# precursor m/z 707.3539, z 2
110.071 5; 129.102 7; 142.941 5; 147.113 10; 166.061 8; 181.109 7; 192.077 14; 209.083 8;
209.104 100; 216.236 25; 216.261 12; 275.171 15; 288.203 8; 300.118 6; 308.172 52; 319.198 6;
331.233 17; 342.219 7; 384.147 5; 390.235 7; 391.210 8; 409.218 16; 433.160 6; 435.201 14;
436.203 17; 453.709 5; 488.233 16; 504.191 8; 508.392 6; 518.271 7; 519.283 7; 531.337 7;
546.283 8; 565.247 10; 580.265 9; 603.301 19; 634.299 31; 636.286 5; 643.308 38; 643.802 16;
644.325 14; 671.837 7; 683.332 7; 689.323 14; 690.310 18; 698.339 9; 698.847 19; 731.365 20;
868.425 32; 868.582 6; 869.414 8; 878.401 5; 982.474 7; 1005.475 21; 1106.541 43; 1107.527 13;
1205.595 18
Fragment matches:
ion	m/z
y1+	147.113
y4+	488.233
y5+	644.325
y6+	731.365
y7+	868.425
y8+	1005.475
y9+	1106.541
y10+	1205.595
y10++	603.301
y11++	671.837
b2+	209.104
b3+	308.172
b4+	409.218
b5+	546.283
b6+	683.332
b11++	634.299
y1-H2O+	129.102
b4-H2O+	391.210
a2+	181.109
precursor-H2O++	698.339
precursor-NH3++	698.847
immonium H	110.071
Ranking:
1. AHVTHHSRPEDK (confidence 0.99)
Modified residues: none
Formula: C59H92N22O19
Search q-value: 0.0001

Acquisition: The sample material stems from Mus musculus. Conditions of this sample: strain: C57BL/6; material: jejunum enterocytes. Protein cleavage by trypsin. The peptide ions were fragmented by HCD.